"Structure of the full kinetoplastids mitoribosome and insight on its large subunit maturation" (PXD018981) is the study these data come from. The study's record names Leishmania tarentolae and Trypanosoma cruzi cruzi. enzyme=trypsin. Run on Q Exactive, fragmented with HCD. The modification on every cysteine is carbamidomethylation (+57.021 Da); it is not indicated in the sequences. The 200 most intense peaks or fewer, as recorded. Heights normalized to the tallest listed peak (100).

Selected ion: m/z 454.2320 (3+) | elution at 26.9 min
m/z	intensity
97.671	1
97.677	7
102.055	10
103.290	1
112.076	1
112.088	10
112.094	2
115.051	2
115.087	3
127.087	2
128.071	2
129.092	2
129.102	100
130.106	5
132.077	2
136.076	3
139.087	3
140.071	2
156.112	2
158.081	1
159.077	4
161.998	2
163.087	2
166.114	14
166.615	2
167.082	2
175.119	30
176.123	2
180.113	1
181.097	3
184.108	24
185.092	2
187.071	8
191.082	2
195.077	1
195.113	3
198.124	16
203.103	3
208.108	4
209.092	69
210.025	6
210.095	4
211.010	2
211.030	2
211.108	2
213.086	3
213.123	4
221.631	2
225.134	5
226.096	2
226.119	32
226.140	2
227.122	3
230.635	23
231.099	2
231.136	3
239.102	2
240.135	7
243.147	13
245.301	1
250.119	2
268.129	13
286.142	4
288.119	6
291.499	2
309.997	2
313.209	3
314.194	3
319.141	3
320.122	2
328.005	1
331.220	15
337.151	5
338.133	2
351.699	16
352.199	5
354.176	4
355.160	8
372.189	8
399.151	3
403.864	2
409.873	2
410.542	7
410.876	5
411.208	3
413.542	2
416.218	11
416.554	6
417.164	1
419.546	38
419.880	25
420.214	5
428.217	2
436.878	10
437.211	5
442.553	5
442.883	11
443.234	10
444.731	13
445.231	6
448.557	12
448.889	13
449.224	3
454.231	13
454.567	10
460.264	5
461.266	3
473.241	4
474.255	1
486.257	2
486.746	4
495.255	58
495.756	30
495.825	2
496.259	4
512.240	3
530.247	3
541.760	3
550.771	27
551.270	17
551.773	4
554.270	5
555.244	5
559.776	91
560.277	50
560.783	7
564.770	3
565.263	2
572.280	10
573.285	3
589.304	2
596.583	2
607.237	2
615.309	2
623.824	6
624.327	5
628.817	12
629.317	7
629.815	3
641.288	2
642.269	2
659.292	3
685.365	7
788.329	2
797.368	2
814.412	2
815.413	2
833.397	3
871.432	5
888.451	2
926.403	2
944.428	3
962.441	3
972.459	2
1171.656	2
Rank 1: NKETGELEERR (99%)
Elemental formula: C54H93N19O22; Bond coverage: 10 of 10; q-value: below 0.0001; Source protein: KOW domain-containing protein (LtaPh_2517100, A0A640KIY1); Position in protein: 195-205; Species: Leishmania tarentolae; Measured neutral mass: 1359.674 Da
Fragment assignments:
102.055 immonium E
112.088 immonium R-17
159.077 int(TG)
166.114 y2^2
166.615 y2^2 iso1
175.119 y1
176.123 y1 iso1
187.071 int(GE)
203.103 int(ET-28)
213.086 int(ET-18)
221.631 y3-18^2
225.134 b2-18
226.119 b2-17
227.122 b2-17 iso1
230.635 y3^2
231.099 int(ET)
231.136 y3^2 iso1
243.147 b2
288.119 int(ETG)
313.209 y2-18
314.194 y2-17
331.220 y2
351.699 y5^2
352.199 y5^2 iso1
354.176 b3-18
355.160 b3-17
372.189 b3
416.218 y6^2
417.164 int(ETGE)
443.234 y3-17
444.731 y7^2
445.231 y7^2 iso1
448.557 p-17^3
448.889 p-17^3 iso1
449.224 p-17^3 iso2
454.231 p^3
454.567 p^3 iso1
460.264 y3
461.266 y3 iso1
486.746 y8-17^2
495.255 y8^2
495.756 y8^2 iso1
496.259 y8^2 iso2
550.771 y9-18^2
551.270 y9-18^2 iso1
551.773 y9-18^2 iso2
559.776 y9^2
560.277 y9^2 iso1
560.783 y9^2 iso2
572.280 y4-17
573.285 y4-17 iso1
589.304 y4
615.309 y10-17^2
623.824 y10^2
624.327 y10^2 iso1
641.288 b6-18
642.269 b6-17
685.365 y5-17
814.412 y6-17
871.432 y7-17
888.451 y7